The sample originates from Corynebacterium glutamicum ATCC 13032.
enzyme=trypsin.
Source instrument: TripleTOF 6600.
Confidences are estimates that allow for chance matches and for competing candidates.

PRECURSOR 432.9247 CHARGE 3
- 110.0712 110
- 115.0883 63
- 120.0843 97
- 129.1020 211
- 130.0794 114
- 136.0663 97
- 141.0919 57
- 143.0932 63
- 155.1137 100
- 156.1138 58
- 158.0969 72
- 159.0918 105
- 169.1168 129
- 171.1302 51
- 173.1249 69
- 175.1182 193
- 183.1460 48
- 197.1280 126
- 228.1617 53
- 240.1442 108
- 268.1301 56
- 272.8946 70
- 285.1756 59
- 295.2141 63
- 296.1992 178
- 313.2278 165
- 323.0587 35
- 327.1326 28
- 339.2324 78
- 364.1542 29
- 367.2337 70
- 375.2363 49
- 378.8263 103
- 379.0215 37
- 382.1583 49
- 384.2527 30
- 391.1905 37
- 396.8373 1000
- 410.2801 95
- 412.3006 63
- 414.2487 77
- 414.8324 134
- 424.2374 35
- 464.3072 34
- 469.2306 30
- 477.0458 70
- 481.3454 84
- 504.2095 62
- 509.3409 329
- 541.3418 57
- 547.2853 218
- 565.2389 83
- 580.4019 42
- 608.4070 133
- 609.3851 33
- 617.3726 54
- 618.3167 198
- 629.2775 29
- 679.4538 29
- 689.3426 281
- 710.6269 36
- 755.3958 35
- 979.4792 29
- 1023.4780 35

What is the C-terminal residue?
Arginine, written R.

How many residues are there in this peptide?
13 amino acid residues.

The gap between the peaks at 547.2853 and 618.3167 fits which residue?
It works out to 71.0314, which fits alanine (A) (residue mass 71.0371).

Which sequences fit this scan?
KLAPVVAADGSLR, probability 0.99

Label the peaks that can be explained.
509.3409 [b5], 547.2853 [y5], 618.3167 [y6], 175.1182 [y1], 296.1992 [b3-NH3], 313.2278 [b3], 608.4070 [b6], 197.1280 [b4-NH3^2], 410.2801 [b4], 414.2487 [y4-H2O], 367.2337 [b8-NH3^2], 295.2141 [b3-H2O], 375.2363 [y3], 679.4538 [b7]

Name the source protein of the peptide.
GMP reductase (guaB1, Q8NM99), residues 179 to 191.